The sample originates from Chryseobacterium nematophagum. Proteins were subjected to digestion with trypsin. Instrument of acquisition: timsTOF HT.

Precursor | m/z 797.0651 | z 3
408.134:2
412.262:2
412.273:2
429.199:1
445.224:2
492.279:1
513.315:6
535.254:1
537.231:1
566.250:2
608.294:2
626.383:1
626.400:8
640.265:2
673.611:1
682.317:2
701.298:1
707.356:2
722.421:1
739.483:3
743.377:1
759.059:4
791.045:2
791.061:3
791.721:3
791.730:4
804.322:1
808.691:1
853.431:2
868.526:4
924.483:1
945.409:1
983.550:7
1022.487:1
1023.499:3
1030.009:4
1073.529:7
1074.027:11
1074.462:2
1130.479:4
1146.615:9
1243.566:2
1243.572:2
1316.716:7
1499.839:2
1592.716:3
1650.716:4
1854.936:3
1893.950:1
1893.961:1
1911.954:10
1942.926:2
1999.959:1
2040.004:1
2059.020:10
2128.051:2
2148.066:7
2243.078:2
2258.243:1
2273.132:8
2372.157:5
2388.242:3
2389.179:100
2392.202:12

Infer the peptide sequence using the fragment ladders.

Precursor m/z 797.0651 at 3+ works out to 2388.173 Da neutral mass.

y ions, from the C-terminus, starting at water plus a proton (19.018):
y(n) 412.262: +393.244 = a stretch of undetermined residues
y(n) 513.315: +101.053 = T
y(n) 626.400: +113.085 = L/I
y(n) 739.483: +113.083 = L/I
y(n) 868.526: +129.043 = E
y(n) 983.550: +115.024 = D
y(n) 1146.615: +163.065 = Y
y(n) 1316.716: +170.101 = possibly A + V, or G + L/I
y(n) 1854.936: +538.220 = a stretch of undetermined residues
y(n) 1911.954: +57.018 = G
y(n) 2059.020: +147.066 = F
MH+ minus the last y ion: 330.16 = a stretch of undetermined residues

b ions read from the N-terminal end; the starting point is a proton (1.007):
b(n) 535.254: +534.247 = a stretch of undetermined residues
b(n) 682.317: +147.063 = F
b(n) 1130.479: +448.162 = a stretch of undetermined residues
b(n) 1243.566: +113.087 = L/I
b(n) 1650.716: +407.150 = a stretch of undetermined residues
b(n) 2243.078: +592.362 = a stretch of undetermined residues
Difference between MH+ less water and the last b ion: 128.09 = K

Joining the ladders at b 682.317 and y 1316.716: 391.16 = a stretch of undetermined residues
Joining the ladders at b 1130.479 and y 1316.716: 57.01 = G
Joining the ladders at b 2243.078 and y 412.262: 265.15 = possibly H + K

These steps get as far as [gap 330.16]FGF[gap 391.16]GLYDELLT[gap 265.15]K, leaving the gaps open. Leu and Ile weigh the same, so both are written L.

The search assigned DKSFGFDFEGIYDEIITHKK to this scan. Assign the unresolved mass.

330.16: DKS, 330.154 by calculation
391.16: DFE, 391.138 by calculation
265.15: HK, 265.154 by calculation
Peptide mass: 2388.164 Da (calculated).

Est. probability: 99%
Assignments:
precursor+: 2389.179
y18++ iso1: 1074.027
y17+: 2059.020
y16+: 1911.954
y9+: 1146.615
y5+: 626.400
y11+: 1316.716
y18++: 1073.529
y8+: 983.550
y4+: 513.315
b10+: 1130.479
b14+: 1650.716
y7+: 868.526
y17++: 1030.009
y15+: 1854.936
y6+: 739.483
precursor-H2O+++: 791.061
b6+: 682.317
y3+: 412.262
b19+: 2243.078
y18-H2O+: 2128.051
b11+: 1243.566
y16-H2O+: 1893.950
y8++: 492.279
b5+: 535.254
b9++: 537.231